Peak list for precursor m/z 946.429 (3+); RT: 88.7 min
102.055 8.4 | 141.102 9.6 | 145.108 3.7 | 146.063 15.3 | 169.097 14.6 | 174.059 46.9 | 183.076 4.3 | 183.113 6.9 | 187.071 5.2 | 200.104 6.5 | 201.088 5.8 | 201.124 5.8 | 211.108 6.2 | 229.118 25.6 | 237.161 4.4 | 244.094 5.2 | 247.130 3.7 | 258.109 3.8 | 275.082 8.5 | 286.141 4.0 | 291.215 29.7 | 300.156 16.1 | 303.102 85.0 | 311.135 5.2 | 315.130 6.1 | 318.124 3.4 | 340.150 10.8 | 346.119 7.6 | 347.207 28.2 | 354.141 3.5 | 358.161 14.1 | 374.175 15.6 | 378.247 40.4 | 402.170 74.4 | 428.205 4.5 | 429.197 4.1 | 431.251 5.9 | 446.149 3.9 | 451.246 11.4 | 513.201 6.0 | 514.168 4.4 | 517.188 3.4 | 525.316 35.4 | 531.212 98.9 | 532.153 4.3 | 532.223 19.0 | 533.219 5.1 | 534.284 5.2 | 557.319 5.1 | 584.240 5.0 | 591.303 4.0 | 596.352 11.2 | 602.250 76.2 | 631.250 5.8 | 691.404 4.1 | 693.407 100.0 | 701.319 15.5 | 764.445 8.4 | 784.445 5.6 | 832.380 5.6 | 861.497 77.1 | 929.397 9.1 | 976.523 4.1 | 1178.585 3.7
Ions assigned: 102.055: imm E; 141.102: int PA-CO; 145.108: tag ion; 146.063: a1; 169.097: int PA; 174.059: b1; 183.076: int EA-H2O; 187.071: int GE; 200.104: int AQ; 201.088: int EA; 201.124: int EV-CO; 211.108: int EV-H2O; 229.118: int EV; 244.094: int QD; 258.109: int AGE; 275.082: int C[+57.0215]GG; 286.141: int GEV; 291.215: y1; 300.156: int VEA; 303.102: b2; 315.130: int AQD; 340.150: int EVE-H2O; 346.119: int C[+57.0215]GGA; 347.207: y5^2; 358.161: int EVE; 374.175: a3; 378.247: y2; 402.170: b3; 429.197: int EVEA; 431.251: y7^2; 446.149: int QDSD; 513.201: b4-H2O; 525.316: y3; 531.212: b4; 584.240: b5-H2O; 596.352: y4; 602.250: b5; 693.407: y5; 701.319: b6; 764.445: y6; 861.497: y7; 976.523: y8; 1178.585: y10
Assignment: [+42.0106]-MEVEAVC[+57.0215]GGAGEVEAQDSDPAPAFSK[+144.1021] (prob. 99%)
Chemical formula: C116[13C]3H185N30[15N]O45S2
Theoretical neutral mass: 2836.2653 Da
Explained intensity: 89%
Bond coverage: 15 of 25
Protein: Replication factor C subunit 2 (RFC2, P35250)
Position in protein: 1-26
Species: Homo sapiens
Precursor neutral mass: 2836.265 Da
Residues whose order the peaks leave open: C7-Q16, D17-S18

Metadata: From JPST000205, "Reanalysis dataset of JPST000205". In terms of species, the sample is from Homo sapiens. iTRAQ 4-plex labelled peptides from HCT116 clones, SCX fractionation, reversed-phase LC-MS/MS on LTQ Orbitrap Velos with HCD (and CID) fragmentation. Conditions of this sample: strain: HCT116; material: cells; health: colorectal cancer; itraq mix: metastatic clone (116, 117) vs non-metastatic parent clone (114, 115). Protease used: trypsin. Instrument | LTQ Orbitrap Velos.